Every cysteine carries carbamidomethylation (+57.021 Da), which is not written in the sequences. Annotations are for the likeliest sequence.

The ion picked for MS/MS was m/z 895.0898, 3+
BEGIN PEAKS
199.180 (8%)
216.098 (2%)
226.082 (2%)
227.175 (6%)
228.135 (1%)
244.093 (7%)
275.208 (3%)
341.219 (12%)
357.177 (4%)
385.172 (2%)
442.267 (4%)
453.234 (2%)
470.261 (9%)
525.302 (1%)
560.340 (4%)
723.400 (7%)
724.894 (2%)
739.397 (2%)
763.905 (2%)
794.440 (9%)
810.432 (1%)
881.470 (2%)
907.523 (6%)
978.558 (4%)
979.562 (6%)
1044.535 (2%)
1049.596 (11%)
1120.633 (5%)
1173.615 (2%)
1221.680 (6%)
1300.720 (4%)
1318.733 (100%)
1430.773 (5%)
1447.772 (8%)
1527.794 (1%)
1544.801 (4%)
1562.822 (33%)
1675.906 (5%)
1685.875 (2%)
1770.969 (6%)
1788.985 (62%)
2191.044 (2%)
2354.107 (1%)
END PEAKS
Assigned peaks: y7-NH3++ at 385.172; y19 at 2191.044; y20 at 2354.107
Sequence: SIEYCDVDHRLPGNQIFGYGQSK
Match confidence: low
Other contenders: n/a
Observed mass: 2682.248 Da

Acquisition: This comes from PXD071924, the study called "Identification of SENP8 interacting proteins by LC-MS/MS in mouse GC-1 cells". The analysed material came from Mus musculus. Experimental condition: strain: GC-1 spermatogonial cell line; material: cell lysate; genotype: Flag-SENP8 overexpression; extract: anti-Flag immunoprecipitation, in-gel digest. Digestion was done with trypsin. What were the spectra measured on? Orbitrap Fusion Lumos. Fragment peaks have been charge-reduced to 1+ wherever their charge could be determined.